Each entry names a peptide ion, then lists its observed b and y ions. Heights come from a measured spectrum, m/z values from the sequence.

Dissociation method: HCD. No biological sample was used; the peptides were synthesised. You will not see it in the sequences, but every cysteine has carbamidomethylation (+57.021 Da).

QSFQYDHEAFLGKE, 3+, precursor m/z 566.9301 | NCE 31
148.060 67 y1
216.098 13 b2
276.155 20 y2
297.168 4 y5++
333.177 56 y3
363.166 25 b3
446.261 32 y4
465.738 29 y8++
523.251 32 y9++
593.329 22 y5
604.783 100 y10++
664.366 54 y6
668.812 22 y11++
742.346 28 y12++
785.862 16 y13++
793.409 24 y7
930.468 6 y8
1045.495 10 y9
1208.558 11 y10

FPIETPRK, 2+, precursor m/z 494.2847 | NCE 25
245.128 14 b2
358.213 5 b3
372.224 9 y6++
400.267 4 y3
420.751 100 y7++
487.255 5 b4
501.314 11 y4
630.357 26 y5
743.441 32 y6
840.494 7 y7

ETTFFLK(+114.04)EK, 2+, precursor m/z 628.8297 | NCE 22
147.113 13 y1
231.098 16 b2
276.155 13 y2
332.145 10 b3
463.261 8 y6++
479.214 9 b4
513.785 27 y7++
518.293 51 y3
564.308 6 y8++
626.282 7 b5
631.377 68 y4
739.366 5 b6
778.446 100 y5
925.514 41 y6
981.504 4 b7
1026.562 44 y7
1110.547 4 b8

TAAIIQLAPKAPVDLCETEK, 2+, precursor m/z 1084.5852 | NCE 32
147.113 7 y1
173.092 13 b2
244.129 68 b3
276.155 8 y2
357.213 80 b4
377.203 17 y3
470.297 29 b5
506.246 8 y4
598.356 32 b6
666.276 16 y5
693.850 5 y12++
695.409 2 b14++
711.440 21 b7
729.369 3 y13++
779.360 32 y6
782.477 15 b8
785.911 3 y14++
849.940 5 y15++
894.387 10 y7
906.482 10 y16++
963.024 3 y17++
993.456 1 y8
998.543 4 y18++
1011.532 4 b19++
1078.662 9 b11
1090.509 42 y9
1161.546 22 y10
1274.783 2 b13
1289.641 7 y11
1386.693 100 y12
1389.810 8 b14
1457.730 38 y13
1502.894 2 b15
1570.815 14 y14
1698.873 6 y15
1791.967 1 b17
1811.957 5 y16

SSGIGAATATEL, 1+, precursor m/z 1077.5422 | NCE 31
232.093 34 b3
261.145 42 y2
345.177 40 b4
362.192 58 y3
402.198 34 b5
473.235 100 b6
534.277 56 y5
544.273 96 b7
645.320 86 b8
716.357 62 b9
817.405 42 b10

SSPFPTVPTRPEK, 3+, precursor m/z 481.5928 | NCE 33
147.113 4 y1
175.071 21 b2
364.208 23 y6++
373.208 3 y3
413.743 7 y7++
464.267 2 y8++
512.793 84 y9++
529.309 1 y4
586.327 10 y10++
630.357 5 y5
634.854 2 y11++
727.410 100 y6
826.478 16 y7
927.526 14 y8
1024.579 19 y9

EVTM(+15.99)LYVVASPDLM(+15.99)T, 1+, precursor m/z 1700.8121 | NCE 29
267.101 9 y2
380.185 10 y3
477.201 11 b4
590.285 28 b5
592.265 100 y5
679.297 51 y6
750.334 11 y7
753.349 54 b6
849.402 20 y8
852.417 57 b7
948.471 8 y9
951.486 31 b8
1022.523 23 b9
1109.555 14 b10

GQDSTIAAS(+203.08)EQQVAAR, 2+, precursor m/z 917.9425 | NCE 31
175.119 35 y1
246.156 44 y2
301.114 62 b3
317.193 100 y3
388.146 31 b4
416.262 49 y4
489.194 34 b5
544.320 42 y5
602.278 35 b6
672.379 77 y6
744.352 15 b8
801.421 82 y7
1091.533 36 y8
1162.570 46 y9
1233.607 91 y10
1346.691 18 y11
1447.739 24 y12
1649.798 2 y14

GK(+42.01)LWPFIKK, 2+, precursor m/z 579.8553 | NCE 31
147.113 8 y1
228.134 100 b2
275.208 17 y2
341.218 40 b3
388.292 8 y3
466.292 1 y7++
527.298 13 b4
535.360 5 y4
551.345 5 y8++
632.413 81 y5
771.419 2 b6
818.492 54 y6
884.503 3 b7
931.576 54 y7